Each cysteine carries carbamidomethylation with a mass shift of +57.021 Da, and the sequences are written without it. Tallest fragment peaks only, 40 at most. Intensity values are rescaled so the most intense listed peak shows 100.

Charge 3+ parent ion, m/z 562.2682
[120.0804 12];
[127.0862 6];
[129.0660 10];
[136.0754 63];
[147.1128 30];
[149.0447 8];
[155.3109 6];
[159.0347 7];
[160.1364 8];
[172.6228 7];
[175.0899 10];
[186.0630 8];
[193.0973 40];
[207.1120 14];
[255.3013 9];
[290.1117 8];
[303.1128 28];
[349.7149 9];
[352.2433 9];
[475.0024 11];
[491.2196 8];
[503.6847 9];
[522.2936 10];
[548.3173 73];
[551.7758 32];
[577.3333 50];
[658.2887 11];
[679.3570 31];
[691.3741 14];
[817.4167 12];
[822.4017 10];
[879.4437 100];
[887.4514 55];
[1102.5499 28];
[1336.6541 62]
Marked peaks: 120.0804 imm(F), 129.0660 b(2), 136.0754 imm(Y), 548.3173 y(4), 551.7758 y(9)^2+, 679.3570 y(5), 887.4514 y(7), 1102.5499 y(9), 1336.6541 y(11)
Proposed sequence: GAGYSFSQAHMPYLR
Chance of being right: 90%
Modifications: none
Theoretical neutral mass: 1683.7828 Da
Error: +0.0 ppm
Matched intensity: 45%
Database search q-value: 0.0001
Protein match: Sentrin-specific protease 1-like (LOC113493062, A0A7E5VED1)
Organism: Trichoplusia ni
Order not fixed by the main ion series: G1-A2, G3-Y4, S5-F6, S7-Q8, A9-H10, P12-R15

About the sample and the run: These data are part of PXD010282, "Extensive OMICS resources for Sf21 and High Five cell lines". The study covers Spodoptera frugiperda and Trichoplusia ni. Sample conditions: strain: High Five; material: cells; extract: tryptic peptides, high pH reversed-phase prefractionated; method: MaxQuant Andromeda peak list, HCD FTMS. Digestion was done with trypsin. The peak lists were processed by MaxQuant, which moves fragments of known charge to their 1+ m/z.